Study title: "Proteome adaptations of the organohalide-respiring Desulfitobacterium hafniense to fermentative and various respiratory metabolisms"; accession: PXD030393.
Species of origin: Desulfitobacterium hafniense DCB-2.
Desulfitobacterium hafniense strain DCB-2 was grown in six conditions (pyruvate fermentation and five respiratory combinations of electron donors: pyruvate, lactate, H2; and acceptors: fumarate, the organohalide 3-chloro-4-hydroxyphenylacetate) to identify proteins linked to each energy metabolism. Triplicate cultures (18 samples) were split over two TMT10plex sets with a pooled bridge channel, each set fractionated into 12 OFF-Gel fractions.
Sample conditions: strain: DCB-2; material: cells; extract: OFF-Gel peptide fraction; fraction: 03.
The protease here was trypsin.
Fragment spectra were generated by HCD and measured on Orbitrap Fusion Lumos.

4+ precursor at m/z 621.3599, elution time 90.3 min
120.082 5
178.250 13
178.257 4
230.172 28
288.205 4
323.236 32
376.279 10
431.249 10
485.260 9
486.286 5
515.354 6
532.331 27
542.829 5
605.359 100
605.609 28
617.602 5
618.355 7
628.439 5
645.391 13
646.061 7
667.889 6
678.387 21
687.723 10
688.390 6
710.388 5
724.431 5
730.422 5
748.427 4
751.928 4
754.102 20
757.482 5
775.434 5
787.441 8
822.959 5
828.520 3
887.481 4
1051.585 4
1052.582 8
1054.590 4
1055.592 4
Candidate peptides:
1) (tmt)-GM(ox)DK(tmt)ELVGDFAAEIRK(tmt) (0.90)
PTMs: a TMT 6/10/11-plex tag on the N-terminus, oxidation on M2, a TMT 6/10/11-plex tag on K4 and a TMT 6/10/11-plex tag on K16
Chemical formula: C101[13C]12H187N24[15N]3O32S
Calculated mass: 2481.3870 Da
Matched intensity: 64%
Cleavages seen: 7 of 15
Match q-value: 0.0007
Species: Desulfitobacterium hafniense
Stretches of unproven order: G1-D3, K4-E5, G8-D9, F10-E13, I14-R15
Labelled peaks:
120.082 5 imm. F
178.250 13 ?
178.257 4 ?
230.172 28 intact tag
288.205 4 ?
323.236 32 y3^2
376.279 10 y1
431.249 10 ?
485.260 9 b3-CH4SO
486.286 5 ?
515.354 6 y2-NH3
532.331 27 y7^2
542.829 5 ?
605.359 100 p-CH4SO^4
605.609 28 p-CH4SO^4 isotope
617.602 5 ?
618.355 7 y9^2
628.439 5 y3-NH3
645.391 13 y13^3
646.061 7 ?
667.889 6 y10^2
678.387 21 ?
687.723 10 ?
688.390 6 ?
710.388 5 b9^2
724.431 5 y11^2
730.422 5 ?
748.427 4 ?
751.928 4 ?
754.102 20 ?
757.482 5 y4-NH3
775.434 5 ?
787.441 8 ?
822.959 5 ?
828.520 3 y5-NH3
887.481 4 ?
1051.585 4 ?
1052.582 8 ?
1054.590 4 ?
1055.592 4 ?